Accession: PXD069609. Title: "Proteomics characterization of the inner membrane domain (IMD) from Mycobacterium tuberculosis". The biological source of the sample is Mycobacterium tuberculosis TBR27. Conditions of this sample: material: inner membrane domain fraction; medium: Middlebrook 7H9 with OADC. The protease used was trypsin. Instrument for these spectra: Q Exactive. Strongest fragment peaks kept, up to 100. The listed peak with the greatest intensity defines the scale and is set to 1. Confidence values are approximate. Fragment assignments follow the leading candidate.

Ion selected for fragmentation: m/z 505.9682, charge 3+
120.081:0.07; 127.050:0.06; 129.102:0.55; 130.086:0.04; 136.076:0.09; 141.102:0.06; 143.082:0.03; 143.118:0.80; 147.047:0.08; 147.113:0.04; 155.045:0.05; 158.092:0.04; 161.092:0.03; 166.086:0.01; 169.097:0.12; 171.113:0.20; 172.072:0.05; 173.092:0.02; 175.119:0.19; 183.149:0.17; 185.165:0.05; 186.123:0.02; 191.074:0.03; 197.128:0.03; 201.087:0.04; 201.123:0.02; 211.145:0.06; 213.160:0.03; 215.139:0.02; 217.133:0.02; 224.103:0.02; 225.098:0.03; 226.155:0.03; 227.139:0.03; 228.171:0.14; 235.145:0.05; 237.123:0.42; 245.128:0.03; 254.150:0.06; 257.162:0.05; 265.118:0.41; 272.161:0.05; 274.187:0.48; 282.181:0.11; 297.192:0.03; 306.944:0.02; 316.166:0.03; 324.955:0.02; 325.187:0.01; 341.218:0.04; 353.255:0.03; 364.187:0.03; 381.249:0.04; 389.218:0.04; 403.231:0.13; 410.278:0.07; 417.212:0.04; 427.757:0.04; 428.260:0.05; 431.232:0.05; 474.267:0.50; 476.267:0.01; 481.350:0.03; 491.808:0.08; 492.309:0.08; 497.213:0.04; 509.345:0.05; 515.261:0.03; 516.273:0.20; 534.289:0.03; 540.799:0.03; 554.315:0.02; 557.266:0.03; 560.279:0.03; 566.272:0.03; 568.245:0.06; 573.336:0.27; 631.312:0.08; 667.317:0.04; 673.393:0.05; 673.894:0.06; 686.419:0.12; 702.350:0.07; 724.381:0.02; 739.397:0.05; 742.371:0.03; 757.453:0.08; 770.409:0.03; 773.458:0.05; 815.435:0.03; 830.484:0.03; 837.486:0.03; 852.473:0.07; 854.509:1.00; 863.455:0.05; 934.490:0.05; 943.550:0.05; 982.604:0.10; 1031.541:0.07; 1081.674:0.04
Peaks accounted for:
136.076	imm. Y
141.102	int(PA-28)
143.118	a2
158.092	y1-17
169.097	int(PA)
171.113	b2
173.092	int(AE-28)
175.119	y1
185.165	int(LV-28)
197.128	int(IT-18)
201.087	int(AE)
213.160	int(LV)
215.139	int(IT)
226.155	int(KP)
228.171	int(VK)
237.123	int(TY-28)
254.150	b3-18
257.162	y2-17
265.118	int(TY)
272.161	b3
274.187	y2
282.181	int(PAL)
297.192	int(KPA)
364.187	int(TYV)
381.249	int(PALV)
403.231	y3
410.278	int(KPAL)
417.212	b4-18
427.757	y8(2+)
428.260	y8(2+) 13C
474.267	y4
491.808	y9(2+)
492.309	y9(2+) 13C
534.289	b5
573.336	y5
673.393	y12(2+)
673.894	y12(2+) 13C
686.419	y6
757.453	y7
830.484	b8
837.486	y8-17
854.509	y8
943.550	b9
982.604	y9
1081.674	y10
Suggested sequence: GITYVKPALVAEVR
Reliability: almost certain
Next best: nothing close
PTMs: none
Chemical formula: C70H118N18O19
Error: +0.5 ppm
Explained intensity: 69%
Organism: Mycobacterium tuberculosis
Precursor neutral mass: 1514.883 Da
Residues the ladder does not order: G1-I2